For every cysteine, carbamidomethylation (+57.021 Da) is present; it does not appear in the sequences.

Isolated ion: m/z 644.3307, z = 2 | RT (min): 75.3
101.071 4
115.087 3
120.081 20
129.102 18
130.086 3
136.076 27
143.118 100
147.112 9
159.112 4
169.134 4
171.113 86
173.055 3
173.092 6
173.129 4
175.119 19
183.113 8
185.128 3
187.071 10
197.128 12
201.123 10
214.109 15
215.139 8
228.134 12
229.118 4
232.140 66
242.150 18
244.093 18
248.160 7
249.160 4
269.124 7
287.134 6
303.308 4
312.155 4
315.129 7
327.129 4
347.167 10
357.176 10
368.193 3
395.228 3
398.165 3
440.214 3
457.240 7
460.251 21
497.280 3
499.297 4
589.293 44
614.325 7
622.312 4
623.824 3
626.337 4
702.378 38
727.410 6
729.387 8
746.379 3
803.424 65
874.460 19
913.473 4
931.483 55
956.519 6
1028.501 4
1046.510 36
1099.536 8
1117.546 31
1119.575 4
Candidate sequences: {"GLADGATLELDGR": 0.99}
PTMs: none | Mass error: +0.2 ppm | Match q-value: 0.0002 | Precursor neutral mass: 1286.647 Da | Residues the ladder does not order: G1-L2
Identified fragments:
a2+	143.118
b2+	171.113
internal DG	173.055
internal AT	173.092
y1+	175.119
internal LA	185.128
internal AD	187.071
internal TL-H2O	197.128
internal LD-CO	201.123
internal TL	215.139
internal LD	229.118
y2+	232.140
b3+	242.150
internal ADG	244.093
internal ADGA	315.129
y3+	347.167
b4+	357.176
y9-H2O++	457.240
y4+	460.251
y5+	589.293
y6+	702.378
y7+	803.424
y8+	874.460
y9-H2O+	913.473
y9+	931.483
y10-H2O+	1028.501
y10+	1046.510
y11-H2O+	1099.536
y11+	1117.546

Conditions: Proteolysis was carried out with trypsin. Spectra from Q Exactive HF.